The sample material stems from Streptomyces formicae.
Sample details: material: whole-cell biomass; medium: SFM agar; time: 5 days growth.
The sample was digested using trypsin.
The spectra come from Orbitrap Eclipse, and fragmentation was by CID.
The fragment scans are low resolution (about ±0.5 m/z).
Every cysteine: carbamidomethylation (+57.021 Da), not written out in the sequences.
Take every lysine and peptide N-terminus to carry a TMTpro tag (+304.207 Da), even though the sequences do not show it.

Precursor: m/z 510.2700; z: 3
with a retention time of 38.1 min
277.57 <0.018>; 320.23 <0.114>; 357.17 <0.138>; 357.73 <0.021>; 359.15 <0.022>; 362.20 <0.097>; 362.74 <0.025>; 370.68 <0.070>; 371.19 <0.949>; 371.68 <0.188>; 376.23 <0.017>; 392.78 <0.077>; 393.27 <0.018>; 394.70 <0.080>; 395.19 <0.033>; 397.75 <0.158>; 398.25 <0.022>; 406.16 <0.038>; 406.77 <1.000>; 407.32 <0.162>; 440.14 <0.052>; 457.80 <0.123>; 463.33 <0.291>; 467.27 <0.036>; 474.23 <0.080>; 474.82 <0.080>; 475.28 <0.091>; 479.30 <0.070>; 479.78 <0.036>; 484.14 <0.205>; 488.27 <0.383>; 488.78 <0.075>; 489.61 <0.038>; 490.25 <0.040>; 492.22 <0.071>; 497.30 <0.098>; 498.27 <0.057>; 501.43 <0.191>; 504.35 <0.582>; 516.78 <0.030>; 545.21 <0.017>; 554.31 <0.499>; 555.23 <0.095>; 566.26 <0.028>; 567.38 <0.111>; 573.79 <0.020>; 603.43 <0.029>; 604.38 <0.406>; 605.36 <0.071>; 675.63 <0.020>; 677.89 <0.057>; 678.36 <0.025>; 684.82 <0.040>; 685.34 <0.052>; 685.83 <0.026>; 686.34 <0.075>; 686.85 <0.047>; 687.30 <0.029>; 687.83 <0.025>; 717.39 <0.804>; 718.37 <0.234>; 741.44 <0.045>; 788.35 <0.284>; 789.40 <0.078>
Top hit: ALDHAYGGGHAR 99%
PTMs: only the fixed ones; Molecular formula: C60[13C]7H102N20[15N]2O19; Theoretical neutral mass: 1527.7867 Da; Mass error: +1.0 ppm; Matched intensity: 67%; Cleavages seen: 8 of 11; From protein: Putative membrane protein (KY5_2179c, A0A291Q6T7); Residues: 201-212; Protein's organism: Streptomyces formicae
Fragment ions: 406.77 (b5^2) | 371.19 (b4^2) | 717.39 (y7) | 504.35 (precursor-H2O^3) | 554.31 (y6) | 604.38 (b3) | 488.27 (b6^2) | 463.33 (y9^2) | 788.35 (y8) | 718.37 (y7 13C) | 497.30 (y5) | 555.23 (y6 13C) | 394.70 (y8^2) | 789.40 (y8 13C) | 605.36 (b3 13C) | 677.89 (b11^2) | 741.44 (b4) | 516.78 (b7^2) | 573.79 (b9^2) | 376.23 (b1)